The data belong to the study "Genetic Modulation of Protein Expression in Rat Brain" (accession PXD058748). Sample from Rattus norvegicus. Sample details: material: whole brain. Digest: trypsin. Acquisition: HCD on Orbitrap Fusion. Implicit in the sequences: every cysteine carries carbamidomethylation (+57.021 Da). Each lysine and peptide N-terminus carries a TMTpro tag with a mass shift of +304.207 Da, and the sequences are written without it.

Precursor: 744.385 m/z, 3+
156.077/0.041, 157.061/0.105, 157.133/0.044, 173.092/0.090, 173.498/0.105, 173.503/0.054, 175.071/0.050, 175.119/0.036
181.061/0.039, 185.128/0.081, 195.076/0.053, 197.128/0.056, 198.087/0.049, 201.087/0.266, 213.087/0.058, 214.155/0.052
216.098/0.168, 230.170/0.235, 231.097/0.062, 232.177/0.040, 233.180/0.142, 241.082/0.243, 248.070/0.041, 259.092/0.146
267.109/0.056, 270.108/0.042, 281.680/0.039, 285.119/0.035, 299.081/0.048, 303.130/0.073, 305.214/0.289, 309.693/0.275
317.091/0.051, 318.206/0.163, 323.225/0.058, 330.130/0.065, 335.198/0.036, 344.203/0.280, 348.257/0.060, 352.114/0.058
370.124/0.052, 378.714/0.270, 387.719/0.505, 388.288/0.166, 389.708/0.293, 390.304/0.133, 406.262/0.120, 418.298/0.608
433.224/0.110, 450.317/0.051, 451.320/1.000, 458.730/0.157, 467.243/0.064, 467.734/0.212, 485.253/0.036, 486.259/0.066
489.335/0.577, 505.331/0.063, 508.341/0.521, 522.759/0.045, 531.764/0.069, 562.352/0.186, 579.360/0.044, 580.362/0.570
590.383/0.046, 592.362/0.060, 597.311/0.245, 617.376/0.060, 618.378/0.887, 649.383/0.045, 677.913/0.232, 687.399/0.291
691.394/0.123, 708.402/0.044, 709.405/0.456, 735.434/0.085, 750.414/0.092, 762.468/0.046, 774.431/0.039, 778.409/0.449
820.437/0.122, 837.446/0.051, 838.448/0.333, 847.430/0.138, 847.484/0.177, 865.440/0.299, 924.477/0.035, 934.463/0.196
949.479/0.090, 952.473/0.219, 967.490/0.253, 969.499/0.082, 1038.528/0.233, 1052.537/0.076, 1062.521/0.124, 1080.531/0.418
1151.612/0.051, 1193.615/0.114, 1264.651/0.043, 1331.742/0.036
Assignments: 451.320 (y(1) +K), 580.362 (y(2) +E), 709.405 (y(3) +E), 838.448 (y(4) +E), 967.490 (y(5) +E), 1038.528 (y(6) +A), 1151.612 (y(7) +L), 418.298 (b(1) +I), 489.335 (b(2) +A), 618.378 (b(3) +E), 778.409 (b(4) +C), 865.440 (b(5) +S), 952.473 (b(6) +S), 1080.531 (b(7) +Q), 1193.615 (b(8) +L), 1264.651 (b(9) +A), 562.352 (y(2)-H2O), 281.680 (y(2)-H2O(2+)), 691.394 (y(3)-H2O), 820.437 (y(4)-H2O), 949.479 (y(5)-H2O), 847.430 (b(5)-H2O), 934.463 (b(6)-H2O), 1062.521 (b(7)-H2O), 390.304 (a(1)), 590.383 (a(3)), 750.414 (a(4)), 837.446 (a(5)), 924.477 (a(6)), 1052.537 (a(7)), 157.061 (int(SS-H2O)), 157.133 (int(LA-CO)), 173.092 (int(AE-CO)), 175.071 (int(SS)), 185.128 (int(LA)), 198.087 (int(SQ-H2O)), 201.087 (int(AE)), 216.098 (int(SQ)), 231.097 (int(EE-CO)), 241.082 (int(EE-H2O)), 248.070 (int(CS)), 259.092 (int(EE)), 285.119 (int(SSQ-H2O)), 303.130 (int(SSQ)), 330.130 (int(AEE)), 305.214 (cleaved tag)
Proposed peptide: IAECSSQLAEEEEK
Posterior probability: 0.99
PTMs: only the fixed ones
Chemical formula: C81[13C]14H157N19[15N]4O35S
Cleavages seen: 13 of 13
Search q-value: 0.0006
Source protein: Myosin-10 (Myh10, Q9JLT0)
Residues: 1008-1021
Species: Rattus norvegicus
Precursor neutral mass: 2230.133 Da
Order not fixed by the main ion series: none